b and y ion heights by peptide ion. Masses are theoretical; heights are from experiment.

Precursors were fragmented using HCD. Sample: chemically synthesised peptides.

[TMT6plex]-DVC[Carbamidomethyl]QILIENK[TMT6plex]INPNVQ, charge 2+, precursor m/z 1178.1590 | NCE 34
950.042|1000 [b12++]; 732.355|680 [b4+]; 845.439|670 [b5+]; 836.479|650 [b10++]; 345.197|630 [b1+];
958.523|560 [b6+]; 1055.590|480 [b14++]; 444.266|320 [b2+]; 893.021|320 [b11++]; 1071.607|300 [b7+];
604.296|270 [b3+]; 457.241|260 [y4+]; 1105.124|210 [b15++]; 1200.650|170 [b8+]; 246.145|110 [y2+];
1155.668|110 [y8+]; 1284.711|110 [y9+]; 147.076|90 [y1+]; 571.283|70 [y5+]; 998.569|70 [b13++];
1314.693|70 [b9+]; 1397.795|70 [y10+]; 1510.879|70 [y11+]; 1671.950|40 [b10+]; 1623.963|30 [y12+];
1899.077|30 [b12+]; 360.188|20 [y3+]; 1785.034|20 [b11+]

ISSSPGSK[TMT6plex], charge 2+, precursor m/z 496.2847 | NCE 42
617.382|1000 [y4+]; 520.329|740 [y3+]; 309.195|700 [y4++]; 463.308|320 [y2+]; 201.123|220 [b2+];
376.276|180 [y1+]; 791.446|90 [y6+]; 878.478|90 [y7+]; 704.414|80 [y5+]; 352.711|40 [y5++]

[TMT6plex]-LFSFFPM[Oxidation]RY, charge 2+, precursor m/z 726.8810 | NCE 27
871.492|1000 [b5+]; 343.254|530 [b1+]; 1110.508|480 [y8+]; 636.344|360 [b8++]; 724.423|330 [b4+];
963.439|270 [y7+]; 577.355|250 [b3+]; 490.323|230 [b2+]; 582.270|160 [y4+]; 729.339|130 [y5+];
876.407|60 [y6+]; 1115.580|60 [b7+]; 338.182|50 [y2+]

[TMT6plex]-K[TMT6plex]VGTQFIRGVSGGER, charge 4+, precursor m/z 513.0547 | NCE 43
175.119|1000 [y1+]; 486.816|610 [b5++]; 294.218|320 [b1++]; 661.326|310 [y7+]; 505.237|270 [y5+];
560.350|250 [b6++]; 422.786|210 [b4++]; 418.204|120 [y4+]; 372.263|100 [b3++]; 582.686|80 [b13+++];
587.428|80 [b1+]; 682.357|80 [y13++]; 343.752|70 [b2++]; 616.892|70 [b7++]; 625.700|70 [b14+++];
731.892|70 [y14++]; 563.679|60 [b12+++]; 604.305|60 [y6+]; 361.183|40 [y3+]; 463.631|40 [b8+++];
539.294|40 [y10++]; 465.759|30 [y9++]; 482.638|30 [b9+++]; 304.162|20 [y2+]; 409.217|20 [y8++];
544.671|20 [b11+++]; 603.323|20 [y11++]; 972.624|20 [b5+]; 515.661|10 [b10+++]; 816.503|10 [b11++];
873.525|10 [b13++]

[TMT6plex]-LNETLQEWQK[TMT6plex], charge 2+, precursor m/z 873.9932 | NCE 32
1057.573|1000 [b7+]; 376.276|940 [y1+]; 690.414|940 [y3+]; 343.254|730 [b1+]; 928.530|690 [b6+];
504.334|680 [y2+]; 687.387|670 [b4+]; 586.340|660 [b3+]; 800.472|590 [b5+]; 819.456|560 [y4+];
947.515|540 [y5+]; 1404.732|510 [y9+]; 1161.646|420 [y7+]; 457.297|390 [b2+]; 1060.599|340 [y6+];
1243.652|310 [b8+]; 1371.711|300 [b9+]; 1290.689|180 [y8+]